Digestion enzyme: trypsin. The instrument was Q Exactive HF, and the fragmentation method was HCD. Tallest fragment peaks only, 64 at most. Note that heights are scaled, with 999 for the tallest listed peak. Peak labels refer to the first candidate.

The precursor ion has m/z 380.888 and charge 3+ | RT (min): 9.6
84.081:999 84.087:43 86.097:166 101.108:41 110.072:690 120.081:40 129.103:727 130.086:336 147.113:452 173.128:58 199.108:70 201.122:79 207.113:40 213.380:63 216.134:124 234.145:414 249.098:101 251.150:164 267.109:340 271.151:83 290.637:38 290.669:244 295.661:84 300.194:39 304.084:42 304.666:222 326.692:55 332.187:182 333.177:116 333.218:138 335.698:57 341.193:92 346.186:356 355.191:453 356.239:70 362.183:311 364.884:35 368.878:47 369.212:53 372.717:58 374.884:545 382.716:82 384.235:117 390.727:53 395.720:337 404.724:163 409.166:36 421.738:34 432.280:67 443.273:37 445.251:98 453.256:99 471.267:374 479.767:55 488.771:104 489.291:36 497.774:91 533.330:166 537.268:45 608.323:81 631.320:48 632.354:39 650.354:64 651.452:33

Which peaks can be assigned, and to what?
147.113 (y1 +K), 234.145 (y2 +S), 432.280 (y4 +VV), 533.330 (y5 +T), 335.698 (y6 2+ +H), 271.151 (b2 +RN), 384.235 (b3 +L), 471.267 (b4 +S), 608.323 (b5 +H), 304.666 (b5 2+), 355.191 (b6 2+ +T), 404.724 (b7 2+ +V), 497.774 (b9 2+ +VS), 129.103 (y1-H2O), 130.086 (y1-NH3), 216.134 (y2-H2O), 326.692 (y6-H2O 2+), 453.256 (b4-H2O), 295.661 (b5-H2O 2+), 346.186 (b6-H2O 2+), 395.720 (b7-H2O 2+), 445.251 (b8-H2O 2+), 488.771 (b9-H2O 2+), 356.239 (a3), 443.273 (a4), 374.884 (precursor-H2O 3+), 173.128 (int LS-CO), 201.122 (int LS), 300.194 (int TVV), 84.081 (imm(K-NH3)), 86.097 (imm(L/I)), 101.108 (imm(K)), 110.072 (imm(H))

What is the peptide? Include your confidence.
{"RNLSHTVVSK": "99%"}